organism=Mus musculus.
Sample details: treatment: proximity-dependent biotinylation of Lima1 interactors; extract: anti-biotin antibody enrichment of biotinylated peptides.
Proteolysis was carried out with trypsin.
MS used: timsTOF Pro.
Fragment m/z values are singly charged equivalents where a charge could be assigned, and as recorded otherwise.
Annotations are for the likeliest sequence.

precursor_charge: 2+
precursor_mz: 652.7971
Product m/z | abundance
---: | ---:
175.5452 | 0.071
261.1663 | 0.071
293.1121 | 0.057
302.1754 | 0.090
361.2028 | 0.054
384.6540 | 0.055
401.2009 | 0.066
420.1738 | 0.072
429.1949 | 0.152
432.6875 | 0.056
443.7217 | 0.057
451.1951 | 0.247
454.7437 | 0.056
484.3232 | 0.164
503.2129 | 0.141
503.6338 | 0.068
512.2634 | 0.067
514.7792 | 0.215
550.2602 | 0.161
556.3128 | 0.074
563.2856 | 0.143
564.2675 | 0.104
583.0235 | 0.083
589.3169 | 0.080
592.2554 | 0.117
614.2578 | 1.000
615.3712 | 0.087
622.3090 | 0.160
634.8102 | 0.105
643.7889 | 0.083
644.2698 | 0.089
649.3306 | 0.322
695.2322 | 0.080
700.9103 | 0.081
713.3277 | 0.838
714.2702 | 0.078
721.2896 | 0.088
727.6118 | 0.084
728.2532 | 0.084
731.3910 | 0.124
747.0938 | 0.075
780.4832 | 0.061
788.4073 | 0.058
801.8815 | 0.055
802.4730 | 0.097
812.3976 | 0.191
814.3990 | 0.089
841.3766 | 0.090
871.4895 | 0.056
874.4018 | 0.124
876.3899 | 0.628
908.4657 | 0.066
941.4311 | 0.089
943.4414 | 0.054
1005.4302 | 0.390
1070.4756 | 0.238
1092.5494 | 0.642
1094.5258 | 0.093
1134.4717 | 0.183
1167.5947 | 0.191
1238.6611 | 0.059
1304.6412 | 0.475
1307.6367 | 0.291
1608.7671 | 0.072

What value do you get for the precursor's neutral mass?
Taking the proton mass 1.00728 off the m/z and then multiplying by 2 gives 1303.580 Da.

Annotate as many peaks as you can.
y3 451.1951
y4 614.2578
y5 713.3277
y6 876.3899
y7 1005.4302
y7^2 503.2129
y8 1134.4717
b4 429.1949
b5 592.2554
y4-CH4SO 550.2602
y5-CH4SO 649.3306
y7-CH4SO 941.4311
y8-CH4SO 1070.4756
a4 401.2009
a5 564.2675
prec-H2O^2 643.7889
prec-NH3^2 644.2698

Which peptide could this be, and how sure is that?
1) AVEEYVYEM[Oxidation]R (very strong, 99%)